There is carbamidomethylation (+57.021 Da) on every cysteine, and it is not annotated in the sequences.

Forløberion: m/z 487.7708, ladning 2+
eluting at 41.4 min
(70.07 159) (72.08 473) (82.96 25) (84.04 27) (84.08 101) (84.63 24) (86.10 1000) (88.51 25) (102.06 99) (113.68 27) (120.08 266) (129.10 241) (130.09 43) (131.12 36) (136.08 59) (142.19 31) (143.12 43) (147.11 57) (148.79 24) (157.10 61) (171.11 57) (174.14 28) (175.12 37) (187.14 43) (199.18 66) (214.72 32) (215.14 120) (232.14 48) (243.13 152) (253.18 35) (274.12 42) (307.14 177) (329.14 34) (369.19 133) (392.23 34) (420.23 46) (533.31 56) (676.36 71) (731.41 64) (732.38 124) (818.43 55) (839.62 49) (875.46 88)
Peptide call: VGDGILLCK
Match probability: 0.99
Theoretical neutral mass: 973.5267 Da | Matched intensity: 55% | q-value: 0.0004 | Observed mass: 973.527 Da
Interpreted peaks:
(70.07 159)[?] (72.08 473)[imm V] (82.96 25)[?] (84.04 27)[?] (84.08 101)[imm K-17] (84.63 24)[?] (86.10 1000)[imm L/I] (88.51 25)[?] (102.06 99)[?] (113.68 27)[?] (120.08 266)[?] (129.10 241)[a2] (130.09 43)[y1-17] (131.12 36)[?] (136.08 59)[?] (142.19 31)[?] (143.12 43)[int GI-28] (147.11 57)[y1] (148.79 24)[?] (157.10 61)[b2] (171.11 57)[int GI] (174.14 28)[?] (175.12 37)[?] (187.14 43)[?] (199.18 66)[?] (214.72 32)[?] (215.14 120)[?] (232.14 48)[?] (243.13 152)[?] (253.18 35)[?] (274.12 42)[?] (307.14 177)[y2] (329.14 34)[?] (369.19 133)[?] (392.23 34)[?] (420.23 46)[y3] (533.31 56)[y4] (676.36 71)[?] (731.41 64)[?] (732.38 124)[?] (818.43 55)[?] (839.62 49)[?] (875.46 88)[y8]

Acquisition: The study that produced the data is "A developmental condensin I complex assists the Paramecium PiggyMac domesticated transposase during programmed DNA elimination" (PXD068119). Organism(s): Paramecium tetraurelia. Digestion: trypsin. Acquisition instrument: timsTOF Pro 2.